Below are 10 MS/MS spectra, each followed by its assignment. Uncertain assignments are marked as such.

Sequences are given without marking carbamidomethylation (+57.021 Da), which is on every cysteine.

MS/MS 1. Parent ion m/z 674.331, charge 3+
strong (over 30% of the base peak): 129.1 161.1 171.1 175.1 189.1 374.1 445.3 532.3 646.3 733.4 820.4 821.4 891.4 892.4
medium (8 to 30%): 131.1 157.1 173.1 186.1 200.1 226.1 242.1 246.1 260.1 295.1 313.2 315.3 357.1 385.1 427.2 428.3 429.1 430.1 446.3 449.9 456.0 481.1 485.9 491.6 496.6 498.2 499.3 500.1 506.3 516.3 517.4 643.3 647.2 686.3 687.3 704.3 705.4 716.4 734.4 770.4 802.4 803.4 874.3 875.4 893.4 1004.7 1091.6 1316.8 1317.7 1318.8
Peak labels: y1+ +R at 175.1; y2+ +A at 246.1; y4+ +AQ at 445.3; y5+ +S at 532.3; y6+ +N at 646.3; y7+ +S at 733.4; y8+ +S at 820.4; y9+ +A at 891.4; y10+ +L at 1004.7; y11+ +S at 1091.6; y13+ +PQ(deam) at 1317.7; y15+++ +KA at 506.3; b2+ +TS at 189.1; b3+ +A at 260.1; b7+ at 704.3; y1-H2O+ at 157.1; y4-H2O+ at 427.2; y4-NH3+ at 428.3; y7-NH3+ at 716.4; y8-H2O+ at 802.4; y8-NH3+ at 803.4; b2-H2O+ at 171.1; b3-H2O+ at 242.1; b7-NH3+ at 687.3; a2+ at 161.1; b4-NH3+ or y3-NH3+ at 357.1; b4+ or y3+ at 374.1; y4+ isotope at 446.3; y6+ isotope at 647.2; b7+ isotope at 705.4; y7+ isotope at 734.4; y8+ isotope at 821.4; y9+ isotope at 892.4; y13+ isotope at 1318.8
Putative IDs:
  TSANMKAPQ(deam)SLASSNSAQAR, possible
  TSANMKAPQSLASSNSAQAR at M+1, unlikely
  TSAN(deam)MKAPQSLASSNSAQAR, unlikely

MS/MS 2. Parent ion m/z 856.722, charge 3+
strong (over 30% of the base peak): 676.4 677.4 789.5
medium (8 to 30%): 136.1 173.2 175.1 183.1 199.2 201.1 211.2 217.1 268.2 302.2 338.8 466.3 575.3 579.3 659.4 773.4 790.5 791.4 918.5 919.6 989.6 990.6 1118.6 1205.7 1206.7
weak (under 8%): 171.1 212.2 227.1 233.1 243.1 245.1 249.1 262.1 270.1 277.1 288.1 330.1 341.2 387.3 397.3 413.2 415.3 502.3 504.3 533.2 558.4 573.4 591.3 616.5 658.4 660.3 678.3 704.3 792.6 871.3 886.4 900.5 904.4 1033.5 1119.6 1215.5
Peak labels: y1+ +R at 175.1; y2+ +S at 262.1; y4+ +GF at 466.3; y5+ +L at 579.3; y6+ +P at 676.4; y6++ at 338.8; y7+ +L at 789.5; y8+ +E at 918.5; y9+ +A at 989.6; y10+ +E at 1118.6; y11+ +S at 1205.7; b2+ +LS at 201.1; y2-NH3+ at 245.1; y6-H2O+ at 658.4; y6-NH3+ at 659.4; y8-H2O+ at 900.5; b2-H2O+ at 183.1; b5-H3PO4+ at 504.3; b6-H3PO4+ at 575.3; b7-H3PO4+ at 704.3; b8-H3PO4+ at 791.4; b8-H2O+ at 871.3; b9-H3PO4+ at 904.4; b10-H3PO4+ at 1033.5; a2+ at 173.2; Y immonium at 136.1; y6-NH3+ isotope at 660.3; y6+ isotope at 677.4; b8-H3PO4+ isotope at 792.6; y9+ isotope at 990.6; y10+ isotope at 1119.6; y11+ isotope at 1206.7
Putative IDs:
  LSYAS(ph)AESLETMSEAELPLGFSR, likely
  LS(ph)YASAESLETMSEAELPLGFSR, unlikely
  LSYASAES(ph)LETMSEAELPLGFSR, unlikely
The site of the modification is ambiguous.

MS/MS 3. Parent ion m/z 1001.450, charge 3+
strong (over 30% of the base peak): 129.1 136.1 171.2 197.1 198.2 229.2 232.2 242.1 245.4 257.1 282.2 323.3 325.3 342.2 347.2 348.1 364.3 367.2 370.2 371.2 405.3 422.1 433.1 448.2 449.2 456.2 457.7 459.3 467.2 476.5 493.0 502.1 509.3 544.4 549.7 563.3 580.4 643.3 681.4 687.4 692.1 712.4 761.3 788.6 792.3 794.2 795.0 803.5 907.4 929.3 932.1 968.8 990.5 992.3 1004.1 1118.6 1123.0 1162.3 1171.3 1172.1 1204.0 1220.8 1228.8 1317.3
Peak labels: y2+ +GR at 232.2; y3+ +D at 347.2; y5+ +SE at 563.3; y8+ +GTA at 792.3; y9+ +D at 907.4; b2+ +LG at 171.2; b3+ +A at 242.1; b5+ +GA at 370.2; Y immonium at 136.1
Putative IDs:
  LGAGALNPGSYASLEDTSDKM(ox)DGTASEDGR at M+1, likely
  LGAGALNP(ox)GSYASLEDTSDKMDGTASEDGR at M+1, unlikely
The site of the modification is ambiguous.

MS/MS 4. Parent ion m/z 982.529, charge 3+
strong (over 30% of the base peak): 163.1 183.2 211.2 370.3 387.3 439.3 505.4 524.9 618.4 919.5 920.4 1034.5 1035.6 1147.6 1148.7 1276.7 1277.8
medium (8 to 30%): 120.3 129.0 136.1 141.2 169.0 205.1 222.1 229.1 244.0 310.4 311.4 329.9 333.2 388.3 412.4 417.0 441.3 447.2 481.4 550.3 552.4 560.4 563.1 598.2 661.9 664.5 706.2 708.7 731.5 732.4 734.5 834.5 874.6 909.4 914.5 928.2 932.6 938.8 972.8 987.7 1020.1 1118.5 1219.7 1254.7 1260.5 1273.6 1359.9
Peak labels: y4+ at 505.4; y5+ +L at 618.4; y6+ +L at 731.5; y8+ +GM at 919.5; y9+ +D at 1034.5; y10+ +I at 1147.6; y11+ +E at 1276.7; b3+ +LQK at 370.3; b11+ at 1260.5; y8+ isotope at 920.4; y9+ isotope at 1035.6; y10+ isotope at 1148.7; y11+ isotope at 1277.8
Putative IDs:
  LQKDGCLLFGQVPLVEIDGMLLTQTR at M+1, probable

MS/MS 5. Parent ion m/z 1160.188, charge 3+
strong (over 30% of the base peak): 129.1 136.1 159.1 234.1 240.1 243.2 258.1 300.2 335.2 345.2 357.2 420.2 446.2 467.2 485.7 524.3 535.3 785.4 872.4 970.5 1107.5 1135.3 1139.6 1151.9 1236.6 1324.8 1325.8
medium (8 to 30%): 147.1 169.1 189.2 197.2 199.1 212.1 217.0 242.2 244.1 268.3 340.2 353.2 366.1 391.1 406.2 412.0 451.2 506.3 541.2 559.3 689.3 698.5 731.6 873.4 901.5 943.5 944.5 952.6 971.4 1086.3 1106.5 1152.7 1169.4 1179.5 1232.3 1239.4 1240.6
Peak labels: y1+ +K at 147.1; y2+ +S at 234.1; y3+ +W at 420.2; y4+ +D at 535.3; y4++ at 268.3; y5+ +Y at 698.5; y6+ +S at 785.4; y7+ +S at 872.4; y8+ +A at 943.5; y9+ +Y at 1106.5; y11+ +FA at 1324.8; y20++ at 1169.4; b2+ +TS at 189.2; b4+ +EQ at 446.2; b5+ +L at 559.3; y1-H2O+ at 129.1; b3-H2O+ at 300.2; b5-H2O+ at 541.2; Y immonium at 136.1; W immonium at 159.1; y7+ isotope at 873.4
Putative IDs:
  TSEQLDQPVAACGFNHNGNIFAYASSYDWSK at M+1, probable

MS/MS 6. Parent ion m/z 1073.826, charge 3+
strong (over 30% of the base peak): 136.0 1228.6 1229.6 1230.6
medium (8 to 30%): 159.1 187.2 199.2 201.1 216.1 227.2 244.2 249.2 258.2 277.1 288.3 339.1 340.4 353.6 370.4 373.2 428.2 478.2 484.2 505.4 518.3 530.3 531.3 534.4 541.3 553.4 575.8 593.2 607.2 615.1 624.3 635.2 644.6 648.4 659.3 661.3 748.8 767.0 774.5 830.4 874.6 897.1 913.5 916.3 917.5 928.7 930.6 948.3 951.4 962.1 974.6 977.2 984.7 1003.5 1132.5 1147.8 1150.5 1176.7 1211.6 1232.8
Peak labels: y2+ +LR at 288.3; y4+ +LE at 530.3; y5+ +E at 659.3; y6+ +D at 774.5; y10+ at 1228.6; b2+ +SQ at 216.1; b8+ at 916.3; y10-NH3+ at 1211.6; b2-NH3+ at 199.2; y8+ or b9+ at 1003.5; Y immonium at 136.0; y10+ isotope at 1229.6
Putative IDs:
  SQPSQDLCSYQALYSYVPQNDDELELR at M+1, likely
  SQPSQ(deam)DLCSYQALYSYVPQNDDELELR, unlikely
Either deamidation, or the instrument picked a heavier isotope.

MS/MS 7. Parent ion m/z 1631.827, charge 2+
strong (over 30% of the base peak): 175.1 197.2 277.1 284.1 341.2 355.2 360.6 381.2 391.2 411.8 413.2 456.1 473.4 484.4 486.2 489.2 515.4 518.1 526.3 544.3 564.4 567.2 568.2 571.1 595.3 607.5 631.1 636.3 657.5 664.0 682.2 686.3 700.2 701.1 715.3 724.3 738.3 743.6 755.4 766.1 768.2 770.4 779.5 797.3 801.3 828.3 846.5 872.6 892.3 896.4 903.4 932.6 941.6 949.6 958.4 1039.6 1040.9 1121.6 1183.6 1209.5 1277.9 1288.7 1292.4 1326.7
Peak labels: y4+ at 518.1; y7+ +QFV at 892.3; y8+ +G at 949.6; y10+ +PH at 1183.6; y16++ at 846.5; b6+ at 571.1; b7+ +E at 700.2; b8+ +T at 801.3; b7-H2O+ at 682.2; b7+ isotope at 701.1
Putative IDs:
  SPEEGAETPVYLALLPPGAEGPHGQFVQDKK at M+1, likely

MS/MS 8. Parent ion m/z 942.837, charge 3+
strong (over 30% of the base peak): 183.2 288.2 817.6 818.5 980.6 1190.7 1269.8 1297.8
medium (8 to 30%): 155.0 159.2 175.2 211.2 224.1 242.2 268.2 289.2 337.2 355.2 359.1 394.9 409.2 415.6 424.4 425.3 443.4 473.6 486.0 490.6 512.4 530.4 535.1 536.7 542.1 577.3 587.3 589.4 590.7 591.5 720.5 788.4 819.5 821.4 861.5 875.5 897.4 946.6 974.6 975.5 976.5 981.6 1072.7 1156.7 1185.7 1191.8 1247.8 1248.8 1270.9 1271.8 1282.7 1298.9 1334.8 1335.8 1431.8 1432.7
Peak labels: y1+ +R at 175.2; y2+ +I at 288.2; y6+ at 720.5; y7+ +P at 817.6; y8+ +Y at 980.6; y10+ +PI at 1190.7; y11+ +G at 1247.8; y12+ +S at 1334.8; y13+ +P at 1431.8; b10+ at 1072.7; b12+ +PI at 1282.7; b4-H3PO4+ at 337.2; b9-H3PO4+ at 861.5; b10-H3PO4+ at 974.6; b13-H3PO4+ at 1297.8; b11-H3PO4++ or b10++ at 536.7; y7+ isotope at 818.5; b10-H3PO4+ isotope at 975.5; y8+ isotope at 981.6; y10+ isotope at 1191.8; y11+ isotope at 1248.8; b13-H3PO4+ isotope at 1298.9; y12+ isotope at 1335.8; y13+ isotope at 1432.7
Putative IDs:
  VS(ph)PAPRPSSLPILPSGPIYPGLFDIR, possible
  VSPAPRPS(ph)SLPILPSGPIYPGLFDIR, unlikely
  VSPAPRPSS(ph)LPILPSGPIYPGLFDIR, unlikely
The site of the modification is ambiguous.

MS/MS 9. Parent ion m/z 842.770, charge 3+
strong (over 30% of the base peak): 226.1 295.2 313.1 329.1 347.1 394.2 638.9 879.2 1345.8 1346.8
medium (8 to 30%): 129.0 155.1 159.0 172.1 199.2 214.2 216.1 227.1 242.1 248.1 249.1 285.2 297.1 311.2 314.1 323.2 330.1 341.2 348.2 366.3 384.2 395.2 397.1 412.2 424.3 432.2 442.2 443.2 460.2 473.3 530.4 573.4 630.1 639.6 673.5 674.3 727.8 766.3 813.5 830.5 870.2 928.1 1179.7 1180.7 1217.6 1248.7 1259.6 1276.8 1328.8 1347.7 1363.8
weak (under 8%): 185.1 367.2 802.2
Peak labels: y2+ +TK at 248.1; y4+ +PQ at 473.3; y5+ +G at 530.4; y7+ +PW at 813.5; y10+ +PLR at 1179.7; y17++ at 928.1; b3+ +MSQ at 347.1; b4+ +L at 460.2; b5+ +L at 573.4; y1-H2O+ at 129.0; y11-H3PO4+ at 1248.7; y12-H3PO4+ at 1345.8; y15-H3PO4++ at 802.2; y16-H3PO4++ at 830.5; b3-H2O+ at 329.1; b4-H2O+ at 442.2; a4+ at 432.2; y17-H3PO4++ or y16++ at 879.2; W immonium at 159.0
Putative IDs:
  MSQLLVPGASVPS(ph)PLRPWGPQTK, probable

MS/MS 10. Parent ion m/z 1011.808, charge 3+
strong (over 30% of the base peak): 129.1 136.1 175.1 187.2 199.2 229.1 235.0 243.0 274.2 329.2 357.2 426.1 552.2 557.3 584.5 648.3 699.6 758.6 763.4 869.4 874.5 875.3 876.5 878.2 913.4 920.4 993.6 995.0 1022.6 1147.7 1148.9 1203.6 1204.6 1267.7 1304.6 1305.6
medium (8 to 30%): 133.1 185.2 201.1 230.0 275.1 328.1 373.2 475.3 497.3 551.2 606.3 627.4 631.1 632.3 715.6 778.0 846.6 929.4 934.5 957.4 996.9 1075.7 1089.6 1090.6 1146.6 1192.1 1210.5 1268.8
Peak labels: y1+ +R at 175.1; y2+ +V at 274.2; y3+ +V at 373.2; y3++ at 187.2; y5+ +M(ox)Q at 648.3; y6+ +D at 763.4; y8+ +MV at 993.6; y8++ at 497.3; y10+ +GC at 1210.5; y10++ at 606.3; y11+ +G at 1267.7; b2+ +VE at 229.1; b3+ +Q at 357.2; b5+ +AE at 557.3; b8+ +FSE at 920.4; y17-H2O++ at 934.5; b16-H2O++ at 874.5; a2+ at 201.1; a3+ at 329.2; Y immonium at 136.1; y11+ isotope at 1268.8
Putative IDs:
  VEQAEFSELNLAAYVTGGCMVDM(ox)QVVR at M+1, likely
  VEQAEFSELNLAAYVTGGCM(ox)VDMQVVR at M+1, unlikely
  VEQAEFSELN(deam)LAAYVTGGCMVDM(ox)QVVR, unlikely

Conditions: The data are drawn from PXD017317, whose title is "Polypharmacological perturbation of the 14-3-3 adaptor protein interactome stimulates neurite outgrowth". Sample origin: Rattus norvegicus. Peptides were produced with trypsin as the protease. Note that the instrument was Orbitrap Fusion. Expect fragment mass errors of up to 0.5 m/z.